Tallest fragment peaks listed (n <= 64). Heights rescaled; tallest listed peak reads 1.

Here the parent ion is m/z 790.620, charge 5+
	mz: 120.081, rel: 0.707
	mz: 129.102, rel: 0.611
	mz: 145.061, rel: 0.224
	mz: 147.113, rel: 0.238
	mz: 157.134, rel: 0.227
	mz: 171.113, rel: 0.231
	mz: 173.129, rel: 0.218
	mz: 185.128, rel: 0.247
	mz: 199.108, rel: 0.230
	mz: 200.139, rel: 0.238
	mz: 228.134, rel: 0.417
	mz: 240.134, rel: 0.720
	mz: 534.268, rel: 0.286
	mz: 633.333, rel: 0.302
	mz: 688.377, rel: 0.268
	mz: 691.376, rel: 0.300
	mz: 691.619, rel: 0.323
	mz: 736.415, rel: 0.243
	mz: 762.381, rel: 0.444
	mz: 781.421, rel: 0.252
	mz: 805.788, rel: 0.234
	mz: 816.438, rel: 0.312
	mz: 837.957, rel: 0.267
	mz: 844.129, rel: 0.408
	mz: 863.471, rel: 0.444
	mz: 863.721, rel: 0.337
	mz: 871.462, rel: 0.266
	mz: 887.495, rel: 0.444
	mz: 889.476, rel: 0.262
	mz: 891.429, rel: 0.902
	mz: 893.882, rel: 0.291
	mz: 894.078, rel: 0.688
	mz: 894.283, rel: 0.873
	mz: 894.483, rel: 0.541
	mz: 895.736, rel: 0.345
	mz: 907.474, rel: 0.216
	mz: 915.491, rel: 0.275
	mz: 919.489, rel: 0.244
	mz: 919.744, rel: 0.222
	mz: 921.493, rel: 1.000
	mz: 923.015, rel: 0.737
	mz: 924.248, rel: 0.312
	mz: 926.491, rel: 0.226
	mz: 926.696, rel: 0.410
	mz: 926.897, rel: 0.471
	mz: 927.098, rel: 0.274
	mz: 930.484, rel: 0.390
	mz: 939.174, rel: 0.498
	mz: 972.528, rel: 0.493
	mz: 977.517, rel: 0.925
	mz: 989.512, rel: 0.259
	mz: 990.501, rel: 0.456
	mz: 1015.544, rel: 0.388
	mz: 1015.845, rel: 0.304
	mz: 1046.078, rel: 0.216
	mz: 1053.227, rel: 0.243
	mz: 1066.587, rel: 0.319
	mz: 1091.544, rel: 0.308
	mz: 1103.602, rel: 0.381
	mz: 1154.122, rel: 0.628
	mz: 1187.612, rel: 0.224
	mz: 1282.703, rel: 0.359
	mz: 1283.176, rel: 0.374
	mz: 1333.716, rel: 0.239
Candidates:
1. GSLNGASFRVPTPTGSLTDFVAVLKKDVTVEEVNAAMK: 99%
Modifications: none; Molecular formula: C174H286N46O56S; Calculated mass: 3948.0667 Da; Bonds covered: 19 of 37; Protein match: Glyceraldehyde-3-phosphate dehydrogenase (Amuc_1417, B2UKW7)
Identified fragments: 147.113 is y1, 534.268 is y5, 633.333 is y6, 762.381 is y7, 891.429 is y8, 990.501 is y9, 1091.544 is y10, 781.421 is y14²⁺, 837.957 is y15²⁺, 887.495 is y16²⁺, 923.015 is y17²⁺, 972.528 is y18²⁺, 1046.078 is y19²⁺, 1103.602 is y20²⁺, 1154.122 is y21²⁺, 1282.703 is y24²⁺, 921.493 is y26³⁺, 145.061 is b2, 989.512 is b10, 1187.612 is b12, 129.102 is y1-H2O, 240.134 is b3-H2O, 120.081 is Imm-F

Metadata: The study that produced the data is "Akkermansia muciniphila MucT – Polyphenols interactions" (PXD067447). The sample under study is from Akkermansia muciniphila ATCC BAA-835. Sample conditions: strain: MucT (ATCC BAA-835); material: cells; medium: basal medium; treatment: vehicle control; time: 21 h. enzyme=trypsin. Instrument and fragmentation method: Orbitrap Exploris 480, HCD.